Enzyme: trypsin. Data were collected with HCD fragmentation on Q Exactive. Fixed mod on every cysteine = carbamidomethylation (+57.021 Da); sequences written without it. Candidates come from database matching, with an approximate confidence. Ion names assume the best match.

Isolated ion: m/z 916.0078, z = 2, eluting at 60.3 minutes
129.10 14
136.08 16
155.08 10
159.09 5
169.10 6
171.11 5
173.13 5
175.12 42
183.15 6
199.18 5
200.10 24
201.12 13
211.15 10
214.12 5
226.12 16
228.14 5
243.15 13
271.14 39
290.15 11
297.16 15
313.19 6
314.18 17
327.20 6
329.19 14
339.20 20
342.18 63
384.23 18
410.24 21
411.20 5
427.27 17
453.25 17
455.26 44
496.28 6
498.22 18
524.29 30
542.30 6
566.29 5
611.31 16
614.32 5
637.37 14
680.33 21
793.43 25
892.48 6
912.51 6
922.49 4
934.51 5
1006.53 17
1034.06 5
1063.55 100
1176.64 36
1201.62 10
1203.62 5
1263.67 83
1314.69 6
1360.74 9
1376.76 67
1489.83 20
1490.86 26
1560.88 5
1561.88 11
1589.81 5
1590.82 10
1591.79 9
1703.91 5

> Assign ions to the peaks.
1063.55 is y9, 1263.67 is y11, 1376.76 is y12, 342.18 is b5, 455.26 is b6, 175.12 is y1, 271.14 is b4, 1176.64 is y10, 793.43 is y6, 200.10 is b3, 680.33 is y5, 1489.83 is y13, 1006.53 is y8, 427.27 is a6, 314.18 is a5, 136.08 is immonium Y, 637.37 is b8-H2O, 201.12 is internal LS, 243.15 is a4, 290.15 is y2, 327.20 is internal NVL, 892.48 is y7, 566.29 is y4, 214.12 is internal NV, 173.13 is internal LS-CO, 228.14 is internal LN, 1560.88 is y14, 171.11 is internal LG, 922.49 is b11-NH3

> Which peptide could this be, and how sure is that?
GAAAAILSLGNVLNYLDR
Confidence: 99%
Could also be: none close

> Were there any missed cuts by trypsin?
It has none.

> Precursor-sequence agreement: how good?
Compared with the calculated m/z (916.0072), the error amounts to +0.6 ppm.

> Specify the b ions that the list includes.
b3, b4, b5 and b6.